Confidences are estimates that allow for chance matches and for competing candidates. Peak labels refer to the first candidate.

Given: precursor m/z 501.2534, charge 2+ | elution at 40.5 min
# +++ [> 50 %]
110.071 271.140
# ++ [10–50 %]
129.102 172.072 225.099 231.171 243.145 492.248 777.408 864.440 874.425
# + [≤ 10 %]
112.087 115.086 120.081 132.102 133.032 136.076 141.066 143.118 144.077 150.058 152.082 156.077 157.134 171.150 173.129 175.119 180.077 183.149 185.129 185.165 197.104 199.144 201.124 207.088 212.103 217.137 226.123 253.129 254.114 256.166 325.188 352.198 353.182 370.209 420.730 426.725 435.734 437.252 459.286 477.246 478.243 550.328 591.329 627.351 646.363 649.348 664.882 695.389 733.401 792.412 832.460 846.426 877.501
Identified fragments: 150.058 y1; 478.243 y4; 591.329 y5; 777.408 y6; 864.440 y7; 225.099 b2; 426.725 b7²⁺; 846.426 y7-H2O; 207.088 b2-H2O; 197.104 a2; 492.248 p-H2O²⁺; 110.071 immonium H; 112.087 immonium R-NH3
Plausible peptides:
1) HSWLTRAM: 99%
Modifications: none
Formula: C44H68N14O11S
Calculated monoisotopic mass: 1000.4913 Da
Bonds covered: 5 of 7
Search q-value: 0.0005
Stretches of unproven order: T5-A7

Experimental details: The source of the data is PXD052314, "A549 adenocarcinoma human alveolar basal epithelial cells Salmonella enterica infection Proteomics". The study's record names Escherichia coli and Homo sapiens. Conditions of this sample: strain: A549; material: cells. The peptides were not produced by a protease digestion step. Spectra were acquired by HCD fragmentation; the instrument was Orbitrap Exploris 480.